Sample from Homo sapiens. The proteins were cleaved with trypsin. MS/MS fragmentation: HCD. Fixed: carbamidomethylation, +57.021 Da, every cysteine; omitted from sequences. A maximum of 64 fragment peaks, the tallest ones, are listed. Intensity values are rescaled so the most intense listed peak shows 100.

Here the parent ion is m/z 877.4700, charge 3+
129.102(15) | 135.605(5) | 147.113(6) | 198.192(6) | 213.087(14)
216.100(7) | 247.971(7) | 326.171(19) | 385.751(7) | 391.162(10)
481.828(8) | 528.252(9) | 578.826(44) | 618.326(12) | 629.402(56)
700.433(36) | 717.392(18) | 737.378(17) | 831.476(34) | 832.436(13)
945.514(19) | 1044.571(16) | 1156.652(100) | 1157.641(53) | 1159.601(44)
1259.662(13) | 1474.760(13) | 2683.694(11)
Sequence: KNFEVVDLVDVNTPDLMAPVSAKK as its M+1 isotope [0.90]
Calculated mass: 2628.3833 Da
Protein match: Thioredoxin-interacting protein (TXNIP, Q9H3M7)
Neutral mass: 2629.388 Da (M+1 peak)
What each peak is: y1-H2O+ (129.102) | y1+ (147.113) | int PD (213.087) | int NT (216.100) | int PDL (326.171) | int NFE (391.162) | int PDLMA (528.252) | y11++ (578.826) | b5+ (618.326) | y6+ (629.402) | y7+ (700.433) | b6+ (717.392) | b13++ (737.378) | y8+ (831.476) | b7+ (832.436) | b8+ (945.514) | b9+ (1044.571) | y11+ (1156.652) | b10+ (1159.601)